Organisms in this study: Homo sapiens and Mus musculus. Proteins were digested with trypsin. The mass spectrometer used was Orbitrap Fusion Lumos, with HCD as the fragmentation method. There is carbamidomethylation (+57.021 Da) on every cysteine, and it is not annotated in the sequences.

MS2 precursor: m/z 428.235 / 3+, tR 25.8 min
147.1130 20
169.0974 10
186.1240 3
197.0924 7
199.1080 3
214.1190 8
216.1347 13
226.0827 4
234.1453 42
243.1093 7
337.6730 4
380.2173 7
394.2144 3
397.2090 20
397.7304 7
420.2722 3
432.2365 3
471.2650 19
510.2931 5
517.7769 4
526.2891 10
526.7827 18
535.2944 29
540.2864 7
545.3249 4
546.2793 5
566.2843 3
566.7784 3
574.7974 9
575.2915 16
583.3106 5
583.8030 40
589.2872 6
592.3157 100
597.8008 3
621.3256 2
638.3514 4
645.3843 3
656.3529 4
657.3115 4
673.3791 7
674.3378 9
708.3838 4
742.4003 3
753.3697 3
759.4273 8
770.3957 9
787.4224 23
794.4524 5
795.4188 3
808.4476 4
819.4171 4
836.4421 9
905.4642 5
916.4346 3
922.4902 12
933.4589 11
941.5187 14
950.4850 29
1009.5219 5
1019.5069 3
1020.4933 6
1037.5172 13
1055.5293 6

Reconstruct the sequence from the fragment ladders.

Precursor m/z = 428.235, charge = 3+, neutral mass = 1281.683 Da.

y series, C-terminal end first, starting from the mass of water plus a proton (19.018):
y1 147.1130: +128.0952 = K
y2 234.1453: +87.0323 = S
y3 397.2090: +163.0637 = Y
y4 510.2931: +113.0841 = L/I
y5 638.3514: +128.0583 = Q
y6 794.4524: +156.1010 = R
y7 941.5187: +147.0663 = F
Spacing between the final y ion and MH+: 341.17 = an open gap

Putting the steps together: <gap 341.17>FRQLYSK. This is not a full sequence. Leu and Ile weigh the same, so both are written L.

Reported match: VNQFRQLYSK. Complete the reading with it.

341.17 = VNQ (calculated 341.170)
Its calculated mass is 1281.683 Da, and the precursor gives 1281.683.

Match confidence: very strong
Peaks accounted for: 147.1130 (y1), 186.1240 (a2), 197.0924 (b2-17), 199.1080 (y3^2), 214.1190 (b2), 216.1347 (y2-18), 234.1453 (y2), 243.1093 (int NQ), 397.2090 (y3), 397.7304 (y6^2), 432.2365 (int QFR), 471.2650 (y7^2), 510.2931 (y4), 526.2891 (y8-18^2), 526.7827 (y8-17^2), 535.2944 (y8^2), 546.2793 (int NQFR), 583.3106 (y9-18^2), 583.8030 (y9-17^2), 592.3157 (y9^2), 621.3256 (y5-17), 638.3514 (y5), 794.4524 (y6), 941.5187 (y7)